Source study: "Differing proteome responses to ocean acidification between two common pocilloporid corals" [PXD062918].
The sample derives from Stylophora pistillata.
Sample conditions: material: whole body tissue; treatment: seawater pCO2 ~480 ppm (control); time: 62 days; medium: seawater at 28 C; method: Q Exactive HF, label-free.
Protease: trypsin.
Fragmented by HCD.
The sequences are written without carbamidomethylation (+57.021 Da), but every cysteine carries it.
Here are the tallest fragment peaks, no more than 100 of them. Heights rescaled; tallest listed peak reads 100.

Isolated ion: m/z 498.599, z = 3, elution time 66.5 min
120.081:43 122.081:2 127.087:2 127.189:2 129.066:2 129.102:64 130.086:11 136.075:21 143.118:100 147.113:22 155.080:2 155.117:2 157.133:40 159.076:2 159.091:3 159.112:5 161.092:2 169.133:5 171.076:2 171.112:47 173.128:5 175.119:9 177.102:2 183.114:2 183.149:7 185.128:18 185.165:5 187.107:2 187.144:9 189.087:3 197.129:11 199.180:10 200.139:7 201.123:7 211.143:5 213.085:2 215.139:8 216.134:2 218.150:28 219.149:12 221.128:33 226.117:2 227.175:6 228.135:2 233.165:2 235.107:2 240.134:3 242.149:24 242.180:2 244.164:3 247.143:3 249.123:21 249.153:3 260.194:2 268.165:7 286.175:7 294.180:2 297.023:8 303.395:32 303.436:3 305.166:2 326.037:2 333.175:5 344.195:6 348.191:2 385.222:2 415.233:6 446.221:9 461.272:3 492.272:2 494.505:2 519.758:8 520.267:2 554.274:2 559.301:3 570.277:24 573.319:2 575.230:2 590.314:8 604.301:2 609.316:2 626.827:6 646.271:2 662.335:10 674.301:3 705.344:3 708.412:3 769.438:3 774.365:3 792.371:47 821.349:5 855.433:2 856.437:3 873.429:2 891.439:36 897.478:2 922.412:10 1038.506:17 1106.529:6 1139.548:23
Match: GLAITFVSDEKDAK
Posterior probability: 99%
Other possibilities: none
PTMs: none; Matched intensity: 75%; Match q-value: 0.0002; Source protein: RNA helicase (Ddx39b, A0A2B4R8X2); Position in protein: 385-398; Organism: Stylophora pistillata; Observed mass: 1492.775 Da; Order not fixed by the main ion series: G1-L2
What each peak is: Imm-F 120.081, y1-H2O 129.102, y1-NH3 130.086, a2 143.118, y1 147.113, internal LA-CO 157.133, internal VS-CO 159.112, b2 171.112, internal LA 185.128, internal VS 187.107, internal IT-CO 187.144, internal IT-H2O 197.129, y2-H2O 200.139, y2-NH3 201.123, internal IT 215.139, y2 218.150, internal FV-CO 219.149, internal TF-CO 221.128, b3 242.149, internal FV 247.143, internal TF 249.123, internal AIT-H2O 268.165, internal AIT 286.175, y3 333.175, internal TFV 348.191, y8 2+ 446.221, y4 461.272, y9 2+ 519.758, y10 2+ 570.277, y5 590.314, y11 2+ 626.827, y12 2+ 662.335, y6 705.344, y7-H2O 774.365, y7 792.371, y8-H2O 873.429, y8 891.439, y9 1038.506, y10 1139.548